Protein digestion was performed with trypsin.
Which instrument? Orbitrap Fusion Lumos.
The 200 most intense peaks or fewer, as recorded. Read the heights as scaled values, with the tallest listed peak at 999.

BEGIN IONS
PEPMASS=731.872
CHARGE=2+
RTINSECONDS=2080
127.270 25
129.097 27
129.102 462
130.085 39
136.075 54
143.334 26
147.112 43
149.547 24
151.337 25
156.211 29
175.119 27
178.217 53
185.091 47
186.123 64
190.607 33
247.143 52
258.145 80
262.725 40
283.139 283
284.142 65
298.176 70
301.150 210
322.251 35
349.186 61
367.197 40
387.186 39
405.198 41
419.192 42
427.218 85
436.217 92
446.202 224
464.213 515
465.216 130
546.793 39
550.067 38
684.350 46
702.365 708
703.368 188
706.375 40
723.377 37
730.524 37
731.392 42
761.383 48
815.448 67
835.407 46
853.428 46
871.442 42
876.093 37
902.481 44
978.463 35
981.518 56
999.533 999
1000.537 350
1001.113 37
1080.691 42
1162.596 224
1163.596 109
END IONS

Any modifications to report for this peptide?
Yes. On the peptide: deamidation on N1.

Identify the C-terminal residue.
K, lysine.

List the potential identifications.
N(+0.98)GKYPSIPSIEEK - almost certain

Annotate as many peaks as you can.
129.102 y_1-H2O | 130.085 y_1-NH3 | 136.075 imm. Y | 147.112 y_1 | 185.091 PS internal | 186.123 GK internal | 258.145 y_2-H2O | 283.139 b_3-H2O | 284.142 b_3-H2O M+1 | 298.176 PSI internal | 301.150 b_3 | 349.186 GKY internal | 387.186 y_3-H2O | 405.198 y_3 | 427.218 PSIE internal | 436.217 a_4 | 446.202 b_4-H2O | 464.213 b_4 | 465.216 b_4 M+1 | 684.350 y_6-H2O | 702.365 y_6 | 703.368 y_6 M+1 | 761.383 b_7 | 815.448 y_7 | 902.481 y_8 | 981.518 y_9-H2O | 999.533 y_9 | 1000.537 y_9 M+1 | 1162.596 y_10 | 1163.596 y_10 M+1

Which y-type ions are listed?
y1, y3, y6, y7, y8, y9 and y10.